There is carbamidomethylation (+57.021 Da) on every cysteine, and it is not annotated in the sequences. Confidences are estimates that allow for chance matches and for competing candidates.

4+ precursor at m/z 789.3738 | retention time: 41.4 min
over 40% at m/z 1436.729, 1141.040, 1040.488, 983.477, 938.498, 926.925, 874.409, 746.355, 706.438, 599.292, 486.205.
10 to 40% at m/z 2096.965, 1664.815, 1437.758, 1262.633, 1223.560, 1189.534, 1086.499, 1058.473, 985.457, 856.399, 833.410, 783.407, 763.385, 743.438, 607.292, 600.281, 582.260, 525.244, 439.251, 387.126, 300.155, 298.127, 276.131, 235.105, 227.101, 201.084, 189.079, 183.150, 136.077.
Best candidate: CPEVLFQPSMIGMEAAGIHETTYNSIMK
Chance of being right: 90%
Formula: C137H216N34O43S4
Theoretical neutral mass: 3153.4643 Da
Precursor error: +0.6 ppm
Intensity explained: 59%
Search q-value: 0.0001
Stretches of unproven order: C1-E3, P8-S9, G12-M13, E14-I18, E20-K28
Explained peaks: 1086.499 -> y9, 1223.560 -> y10, 1664.815 -> y15, 926.925 -> y17++, 983.477 -> y18++, 2096.965 -> y19, 1141.040 -> y21++, 387.126 -> b3, 486.205 -> b4, 599.292 -> b5, 746.355 -> b6, 874.409 -> b7, 1189.534 -> b10, 856.399 -> b7-H2O, 1040.488 -> b9-H2O, 201.084 -> int EA, 227.101 -> int PE, 276.131 -> int FQ, 439.251 -> int PEVL, 136.077 -> imm. Y

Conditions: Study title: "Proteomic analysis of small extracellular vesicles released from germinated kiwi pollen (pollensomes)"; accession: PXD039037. The material is from Actinidia chinensis. Recorded for this sample: material: extracellular vesicles from pollen; treatment: germinated pollen; medium: germination medium (10% sucrose, boric acid, calcium nitrate). The digestion used trypsin. Spectra were acquired on TripleTOF 6600.